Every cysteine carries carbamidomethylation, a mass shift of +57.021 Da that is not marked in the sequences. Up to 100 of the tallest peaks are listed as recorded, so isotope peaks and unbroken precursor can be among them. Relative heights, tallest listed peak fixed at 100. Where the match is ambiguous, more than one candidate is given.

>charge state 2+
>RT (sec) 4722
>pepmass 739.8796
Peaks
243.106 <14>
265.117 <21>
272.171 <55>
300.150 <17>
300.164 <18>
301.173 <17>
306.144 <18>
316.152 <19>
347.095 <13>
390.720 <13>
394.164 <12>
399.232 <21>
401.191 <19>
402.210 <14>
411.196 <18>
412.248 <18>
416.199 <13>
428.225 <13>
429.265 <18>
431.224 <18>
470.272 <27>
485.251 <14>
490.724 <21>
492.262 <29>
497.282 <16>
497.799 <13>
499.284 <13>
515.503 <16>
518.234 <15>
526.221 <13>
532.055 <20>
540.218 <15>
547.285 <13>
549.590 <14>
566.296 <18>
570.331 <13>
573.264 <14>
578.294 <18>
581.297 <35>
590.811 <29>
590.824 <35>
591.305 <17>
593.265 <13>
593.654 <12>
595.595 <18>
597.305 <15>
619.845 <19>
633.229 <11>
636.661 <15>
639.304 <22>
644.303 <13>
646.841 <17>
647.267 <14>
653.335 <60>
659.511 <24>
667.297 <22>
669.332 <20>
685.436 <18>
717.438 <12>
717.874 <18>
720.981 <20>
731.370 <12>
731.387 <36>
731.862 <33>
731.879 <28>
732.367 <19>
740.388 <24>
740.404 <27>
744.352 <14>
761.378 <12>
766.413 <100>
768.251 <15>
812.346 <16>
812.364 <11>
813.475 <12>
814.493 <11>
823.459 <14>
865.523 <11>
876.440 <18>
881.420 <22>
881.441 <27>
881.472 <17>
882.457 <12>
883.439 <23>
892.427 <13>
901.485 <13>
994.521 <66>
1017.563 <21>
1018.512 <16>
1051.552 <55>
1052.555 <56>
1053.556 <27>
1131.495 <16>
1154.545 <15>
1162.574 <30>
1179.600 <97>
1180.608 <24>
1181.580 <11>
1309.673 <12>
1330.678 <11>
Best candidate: WLQGLDLSFFPR
Probability: 90%
Also possible: none found
Modifications: none
Calculated monoisotopic mass: 1477.7718 Da
Precursor mass error: -18.3 ppm
Bond coverage: 9 of 11
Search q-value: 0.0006
Precursor neutral mass: 1477.745 Da
Residues the ladder does not order: P11-R12
Peak labels: y6 at 766.413 | y10 at 1179.600 | y8 at 994.521 | y5 at 653.335 | y9 iso1 at 1052.555 | y2 at 272.171 | y9 at 1051.552 | p-NH3 2+ at 731.387 | b5-NH3 at 581.297 | y10-NH3 at 1162.574 | y9 iso2 at 1053.556 | y7 at 881.441 | y10 iso1 at 1180.608 | b3-NH3 at 411.196 | y4 at 566.296 | b2 at 300.164 | internal-LQGL at 412.248 | y11 2+ at 646.841 | y3-NH3 at 402.210 | b4 at 485.251 | b3 at 428.225

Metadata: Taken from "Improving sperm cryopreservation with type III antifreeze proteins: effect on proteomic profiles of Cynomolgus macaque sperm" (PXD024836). Conditions of this sample: organism: Macaca fascicularis; material: sperm. Protease used: trypsin. Mass spectrometer used: timsTOF Pro.